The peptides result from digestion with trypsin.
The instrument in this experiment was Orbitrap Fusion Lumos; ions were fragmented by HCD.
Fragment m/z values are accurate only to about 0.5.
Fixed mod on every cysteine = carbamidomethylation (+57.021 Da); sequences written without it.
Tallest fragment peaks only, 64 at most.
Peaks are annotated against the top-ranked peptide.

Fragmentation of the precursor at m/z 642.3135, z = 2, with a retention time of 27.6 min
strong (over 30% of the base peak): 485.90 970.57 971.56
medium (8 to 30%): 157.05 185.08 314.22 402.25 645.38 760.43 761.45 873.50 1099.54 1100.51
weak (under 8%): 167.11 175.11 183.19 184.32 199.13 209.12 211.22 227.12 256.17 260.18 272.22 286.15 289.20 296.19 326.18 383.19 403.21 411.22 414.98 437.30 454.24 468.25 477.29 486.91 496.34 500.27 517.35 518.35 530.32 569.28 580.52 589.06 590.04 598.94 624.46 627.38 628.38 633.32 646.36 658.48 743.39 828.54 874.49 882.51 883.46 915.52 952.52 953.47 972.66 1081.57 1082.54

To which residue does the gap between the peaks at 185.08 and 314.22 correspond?
Difference 129.14, in line with glutamate (E) (residue mass 129.04).

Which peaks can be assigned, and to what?
175.11 = y1 | 289.20 = y2 | 402.25 = y3 | 517.35 = y4 | 645.38 = y5 | 760.43 = y6 | 873.50 = y7 | 437.30 = y7^2+ | 970.57 = y8 | 485.90 = y8^2+ | 1099.54 = y9 | 598.94 = y10^2+ | 185.08 = b2 | 314.22 = b3 | 411.22 = b4 | 627.38 = y5-H2O | 628.38 = y5-NH3 | 743.39 = y6-NH3 | 952.52 = y8-H2O | 953.47 = y8-NH3 | 167.11 = b2-H2O | 296.19 = b3-H2O | 157.05 = a2 | 286.15 = a3 | 383.19 = a4 | 633.32 = precursor-H2O^2+ | 403.21 = y3 iso1 | 518.35 = y4 iso1 | 646.36 = y5 iso1 | 761.45 = y6 iso1 | 874.49 = y7 iso1 | 971.56 = y8 iso1 | 1100.51 = y9 iso1

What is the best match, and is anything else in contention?
SPEPLDQDINR (0.99)

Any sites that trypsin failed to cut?
Count: 0.

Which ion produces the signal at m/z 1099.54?
Peak at m/z 1099.54, assigned y9: the last 9 residues (EPLDQDINR), charge 1+.